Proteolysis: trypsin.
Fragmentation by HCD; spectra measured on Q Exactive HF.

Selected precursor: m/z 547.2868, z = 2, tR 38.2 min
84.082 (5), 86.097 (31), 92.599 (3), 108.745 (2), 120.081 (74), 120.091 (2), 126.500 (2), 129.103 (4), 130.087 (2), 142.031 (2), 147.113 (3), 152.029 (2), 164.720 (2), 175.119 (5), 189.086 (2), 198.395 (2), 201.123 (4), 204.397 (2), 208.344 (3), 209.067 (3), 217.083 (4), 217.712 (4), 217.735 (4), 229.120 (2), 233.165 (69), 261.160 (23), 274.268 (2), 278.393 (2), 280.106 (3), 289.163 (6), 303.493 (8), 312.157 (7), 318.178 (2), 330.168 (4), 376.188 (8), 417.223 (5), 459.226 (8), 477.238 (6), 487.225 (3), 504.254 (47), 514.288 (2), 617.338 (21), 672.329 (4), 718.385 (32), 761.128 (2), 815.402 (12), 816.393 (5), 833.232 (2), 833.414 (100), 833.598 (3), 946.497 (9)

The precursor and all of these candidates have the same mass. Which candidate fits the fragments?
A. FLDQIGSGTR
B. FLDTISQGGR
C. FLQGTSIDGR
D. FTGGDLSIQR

Answer: B
Matches among the b and y ions: 9 for A, 11 for B, 4 for C and 2 for D.

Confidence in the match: 99%
Fragment annotation:
175.119  y1
289.163  y3
417.223  y4
504.254  y5
617.338  y6
718.385  y7
833.414  y8
946.497  y9
261.160  b2
376.188  b3
477.238  b4
487.225  y5-NH3
815.402  y8-H2O
816.393  y8-NH3
459.226  b4-H2O
233.165  a2
189.086  internal DT-CO
201.123  internal IS
217.083  internal DT
229.120  internal LD
312.157  internal LDT-H2O
330.168  internal LDT
86.097  imm L/I
120.081  imm F